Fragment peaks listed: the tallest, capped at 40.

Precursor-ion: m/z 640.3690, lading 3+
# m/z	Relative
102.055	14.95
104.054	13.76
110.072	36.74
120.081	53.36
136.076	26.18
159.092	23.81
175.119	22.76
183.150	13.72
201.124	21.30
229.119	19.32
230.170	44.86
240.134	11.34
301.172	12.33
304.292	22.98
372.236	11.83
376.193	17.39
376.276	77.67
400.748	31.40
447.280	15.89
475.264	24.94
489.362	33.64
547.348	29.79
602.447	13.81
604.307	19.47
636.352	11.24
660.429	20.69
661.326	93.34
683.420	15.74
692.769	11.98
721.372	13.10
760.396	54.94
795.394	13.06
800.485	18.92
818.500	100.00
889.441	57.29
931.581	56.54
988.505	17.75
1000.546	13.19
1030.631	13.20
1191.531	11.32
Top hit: [TMT6plex]-FAVLTGLVEVGEVSNR (99%)
Modified residues: a TMT 6/10/11-plex tag on the N-terminus
Calculated monoisotopic mass: 1918.0727 Da
Matched intensity: 61%
Bond coverage: 11 of 15
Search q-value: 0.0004
Protein: Lipopolysaccharide-responsive and beige-like anchor protein (Lrba, A0A0G2JYR4)
Species: Rattus norvegicus
Precursor neutral mass: 1918.085 Da
Residues the ladder does not order: F1-V3, T5-G6, S14-N15
Peak identities: E immonium 102.055 | F immonium 120.081 | y1 175.119 | int(VE-28) 201.124 | int(VE) 229.119 | cleaved tag 230.170 | y3 376.193 | y4 475.264 | b3 547.348 | y5 604.307 | b4 660.429 | y6 661.326 | y7 760.396 | b6-18 800.485 | b6 818.500 | y8 889.441 | b7 931.581 | y9 988.505

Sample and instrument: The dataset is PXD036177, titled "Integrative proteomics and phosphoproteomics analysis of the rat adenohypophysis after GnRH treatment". Organism: Rattus norvegicus. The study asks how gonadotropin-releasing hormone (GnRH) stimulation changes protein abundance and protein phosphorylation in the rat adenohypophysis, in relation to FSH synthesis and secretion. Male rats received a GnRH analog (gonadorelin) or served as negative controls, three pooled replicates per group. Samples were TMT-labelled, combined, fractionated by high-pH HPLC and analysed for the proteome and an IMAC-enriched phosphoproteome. The peptides come from proteins digested with trypsin. Fragmentation was carried out by HCD, with Q Exactive HF as the instrument.